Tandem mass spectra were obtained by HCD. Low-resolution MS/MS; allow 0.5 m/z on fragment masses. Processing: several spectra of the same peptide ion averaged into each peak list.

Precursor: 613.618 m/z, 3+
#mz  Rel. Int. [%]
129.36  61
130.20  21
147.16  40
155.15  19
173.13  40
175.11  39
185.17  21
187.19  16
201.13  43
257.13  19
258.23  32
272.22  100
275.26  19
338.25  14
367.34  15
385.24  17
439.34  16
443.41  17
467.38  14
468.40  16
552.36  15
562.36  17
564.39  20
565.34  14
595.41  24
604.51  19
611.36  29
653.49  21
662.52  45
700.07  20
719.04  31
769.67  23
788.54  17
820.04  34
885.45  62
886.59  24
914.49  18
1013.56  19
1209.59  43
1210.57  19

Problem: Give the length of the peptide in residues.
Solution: The peptide has 17 residues.

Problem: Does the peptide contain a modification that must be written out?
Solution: The answer is no.

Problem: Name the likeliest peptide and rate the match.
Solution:
  AETTLSVDHPPEGDDQK (confidence 99%)

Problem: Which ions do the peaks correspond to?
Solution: 147.16 is y1, 173.13 is a2, 201.13 is b2, 257.13 is y2-18, 275.26 is y2, 385.24 is b4-18, 443.41 is y8^2+, 562.36 is y5, 653.49 is y12-18^2+, 662.52 is y12^2+, 719.04 is y13^2+, 769.67 is y14^2+, 788.54 is y7, 820.04 is y15^2+, 885.45 is y8, 886.59 is y8 isotope

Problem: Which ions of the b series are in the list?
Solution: b2.

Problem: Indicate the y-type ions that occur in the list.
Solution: y1, y2, y5, y7, y8, y12, y13, y14 and y15.

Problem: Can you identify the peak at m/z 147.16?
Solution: That's y1 at m/z 147.16, in other words the last residue (K), charge 1+.